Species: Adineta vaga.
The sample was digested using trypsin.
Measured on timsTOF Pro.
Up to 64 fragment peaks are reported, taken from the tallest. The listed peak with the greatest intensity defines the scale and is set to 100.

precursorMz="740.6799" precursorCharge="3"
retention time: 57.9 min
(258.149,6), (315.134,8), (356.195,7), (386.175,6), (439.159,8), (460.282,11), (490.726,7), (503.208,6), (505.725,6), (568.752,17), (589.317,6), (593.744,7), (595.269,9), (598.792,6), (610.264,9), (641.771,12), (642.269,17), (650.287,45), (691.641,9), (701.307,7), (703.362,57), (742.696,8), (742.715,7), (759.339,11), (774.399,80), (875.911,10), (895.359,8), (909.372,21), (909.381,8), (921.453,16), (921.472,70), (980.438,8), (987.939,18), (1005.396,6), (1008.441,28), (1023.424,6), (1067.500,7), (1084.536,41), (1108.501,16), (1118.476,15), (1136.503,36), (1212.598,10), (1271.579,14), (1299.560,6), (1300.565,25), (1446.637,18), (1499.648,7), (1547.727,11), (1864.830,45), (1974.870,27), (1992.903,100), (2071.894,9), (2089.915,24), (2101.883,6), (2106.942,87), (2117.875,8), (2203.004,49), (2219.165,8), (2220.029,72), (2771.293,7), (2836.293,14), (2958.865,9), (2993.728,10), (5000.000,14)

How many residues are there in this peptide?
The peptide is 19 residues long.

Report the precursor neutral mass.
2219.018 Da, i.e. (m/z − 1.00728) × 3.

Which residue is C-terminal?
Lysine (K)

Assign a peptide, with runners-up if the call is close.
LNQDADHDVQYFANEALEK, confident, 99%

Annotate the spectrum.
460.28  y4
589.32  y5
703.36  y6
774.40  y7
921.47  y8
1084.54  y9
1212.60  y10
1864.83  y16
1992.90  y17
2106.94  y18
356.20  b3
909.37  b8
1008.44  b9
1136.50  b10
568.75  b10²⁺
1299.56  b11
650.29  b11²⁺
1446.64  b12
759.34  b13²⁺
258.15  y2-H2O
1067.50  y9-NH3
1974.87  y17-H2O
987.94  y17-H2O²⁺
2089.92  y18-NH3
1118.48  b10-H2O
641.77  b11-NH3²⁺
1499.65  b13-H2O
1108.50  a10
2220.03  prec
315.13  internal QDA
439.16  internal DADH
642.27  b11-NH3²⁺ iso1

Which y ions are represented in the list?
y4, y5, y6, y7, y8, y9, y10, y16, y17 and y18.

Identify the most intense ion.
The ion y17 accounts for m/z 1992.903: the last 17 residues (QDADHDVQYFANEALEK), charge 1+.

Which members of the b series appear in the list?
b3, b8, b9, b10, b11, b12 and b13.